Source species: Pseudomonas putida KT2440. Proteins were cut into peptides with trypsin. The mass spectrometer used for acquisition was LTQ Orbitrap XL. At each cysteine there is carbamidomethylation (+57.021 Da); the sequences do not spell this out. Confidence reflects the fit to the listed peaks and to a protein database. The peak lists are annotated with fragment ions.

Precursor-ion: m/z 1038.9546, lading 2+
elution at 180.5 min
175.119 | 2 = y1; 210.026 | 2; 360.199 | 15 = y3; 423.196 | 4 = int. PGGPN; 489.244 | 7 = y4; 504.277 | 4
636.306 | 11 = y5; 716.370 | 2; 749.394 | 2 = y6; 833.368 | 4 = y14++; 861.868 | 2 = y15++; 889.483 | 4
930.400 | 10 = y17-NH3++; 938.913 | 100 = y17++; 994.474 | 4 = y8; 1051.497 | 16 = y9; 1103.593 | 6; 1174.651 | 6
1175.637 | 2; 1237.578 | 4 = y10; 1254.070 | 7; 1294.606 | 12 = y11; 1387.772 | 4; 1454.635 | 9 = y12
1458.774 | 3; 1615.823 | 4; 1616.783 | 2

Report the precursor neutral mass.
The expression (m/z − 1.00728) × 2 evaluates to 2075.895 Da.

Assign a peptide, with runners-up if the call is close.
EAPGGPNCGWGNMLFEGQR 99%